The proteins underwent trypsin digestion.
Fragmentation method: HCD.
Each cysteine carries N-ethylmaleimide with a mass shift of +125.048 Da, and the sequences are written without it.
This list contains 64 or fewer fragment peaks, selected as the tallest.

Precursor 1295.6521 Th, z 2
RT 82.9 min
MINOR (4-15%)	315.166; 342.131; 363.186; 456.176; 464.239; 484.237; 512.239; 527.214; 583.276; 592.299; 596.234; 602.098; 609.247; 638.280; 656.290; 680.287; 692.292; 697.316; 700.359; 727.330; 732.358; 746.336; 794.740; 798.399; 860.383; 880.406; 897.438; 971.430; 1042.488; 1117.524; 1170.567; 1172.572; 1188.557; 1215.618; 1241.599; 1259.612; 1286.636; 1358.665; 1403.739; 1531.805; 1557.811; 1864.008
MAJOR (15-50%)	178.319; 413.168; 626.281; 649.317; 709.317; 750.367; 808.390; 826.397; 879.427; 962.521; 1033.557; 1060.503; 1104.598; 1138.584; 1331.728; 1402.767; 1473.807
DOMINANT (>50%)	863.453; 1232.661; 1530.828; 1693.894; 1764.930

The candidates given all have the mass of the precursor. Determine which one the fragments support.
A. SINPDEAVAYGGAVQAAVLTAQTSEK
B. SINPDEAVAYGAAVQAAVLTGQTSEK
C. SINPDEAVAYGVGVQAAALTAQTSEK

Answer B: SINPDEAVAYGAAVQAAVLTGQTSEK.

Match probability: 0.99
Annotated peaks: {"315.166": "b3", "342.131": "internal-PDE", "363.186": "y3", "413.168": "internal-PDEA", "456.176": "internal-NPDE", "464.239": "y4", "512.239": "internal-PDEAV", "583.276": "internal-PDEAVA", "592.299": "y5", "638.280": "b6-H2O", "649.317": "y6", "656.290": "b6", "709.317": "b7-H2O", "727.330": "b7", "732.358": "y7-H2O", "750.367": "y7", "808.390": "b8-H2O", "826.397": "b8", "863.453": "y8", "879.427": "b9-H2O", "880.406": "b9-NH3", "897.438": "b9", "962.521": "y9", "1033.557": "y10", "1042.488": "b10-H2O", "1060.503": "b10", "1104.598": "y11", "1117.524": "b11", "1138.584": "y23++", "1170.567": "b12-H2O", "1188.557": "b12", "1215.618": "y12-NH3", "1232.661": "y12", "1241.599": "b13-H2O", "1259.612": "b13", "1331.728": "y13", "1358.665": "b14", "1402.767": "y14", "1473.807": "y15", "1530.828": "y16", "1693.894": "y17", "1764.930": "y18", "1864.008": "y19"}